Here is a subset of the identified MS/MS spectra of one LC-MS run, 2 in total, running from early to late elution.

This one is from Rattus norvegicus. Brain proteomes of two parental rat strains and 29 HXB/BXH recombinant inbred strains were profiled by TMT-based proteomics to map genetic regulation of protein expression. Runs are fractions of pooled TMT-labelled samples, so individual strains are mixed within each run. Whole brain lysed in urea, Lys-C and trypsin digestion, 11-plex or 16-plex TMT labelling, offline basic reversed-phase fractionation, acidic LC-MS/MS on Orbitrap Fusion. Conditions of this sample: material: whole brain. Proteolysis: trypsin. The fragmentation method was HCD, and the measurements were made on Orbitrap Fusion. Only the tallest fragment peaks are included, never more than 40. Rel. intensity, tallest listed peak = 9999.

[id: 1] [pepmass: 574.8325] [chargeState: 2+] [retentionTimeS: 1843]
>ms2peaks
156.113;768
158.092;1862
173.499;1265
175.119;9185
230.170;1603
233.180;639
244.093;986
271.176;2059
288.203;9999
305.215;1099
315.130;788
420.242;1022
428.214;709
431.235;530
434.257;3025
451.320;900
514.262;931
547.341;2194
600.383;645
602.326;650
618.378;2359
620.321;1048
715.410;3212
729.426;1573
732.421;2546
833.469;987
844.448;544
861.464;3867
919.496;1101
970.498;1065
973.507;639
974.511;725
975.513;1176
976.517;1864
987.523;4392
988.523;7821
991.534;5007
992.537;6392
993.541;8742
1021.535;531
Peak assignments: 288.203 = y2, 175.119 = y1, 861.464 = b5, 715.410 = y6, 434.257 = b1, 732.421 = b4, 618.378 = b3, 547.341 = b2, 271.176 = y2-NH3, 158.092 = y1-NH3, 305.215 = cleaved tag, 833.469 = a5, 244.093 = int NE, 514.262 = y4-NH3, 315.130 = int ANE, 428.214 = int LANE, 602.326 = y5
Best match: (+304.21)-ELANEIR [probable]
Backbone bonds with an ion: 6 of 6 | Stretches of unproven order: none

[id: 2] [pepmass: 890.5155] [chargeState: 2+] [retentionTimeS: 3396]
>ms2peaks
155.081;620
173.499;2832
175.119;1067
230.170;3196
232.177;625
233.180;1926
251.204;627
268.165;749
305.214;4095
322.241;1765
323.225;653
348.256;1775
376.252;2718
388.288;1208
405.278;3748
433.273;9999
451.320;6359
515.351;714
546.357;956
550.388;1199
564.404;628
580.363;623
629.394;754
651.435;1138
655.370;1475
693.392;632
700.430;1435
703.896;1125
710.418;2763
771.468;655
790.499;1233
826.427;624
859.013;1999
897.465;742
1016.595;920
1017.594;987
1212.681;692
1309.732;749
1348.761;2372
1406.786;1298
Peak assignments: 433.273 = b1, 451.320 = y1, 305.214 = cleaved tag, 405.278 = a1, 710.418 = y3, 700.430 = b4, 550.388 = y2, 268.165 = int PGL, 771.468 = b5, 693.392 = y3-NH3
Best match: (+304.21)-QPGLAEAVC(+57.02)VK(+304.21) [probable]
Backbone bonds with an ion: 6 of 10 | Species: Rattus norvegicus | Stretches of unproven order: P2-L4, E6-V8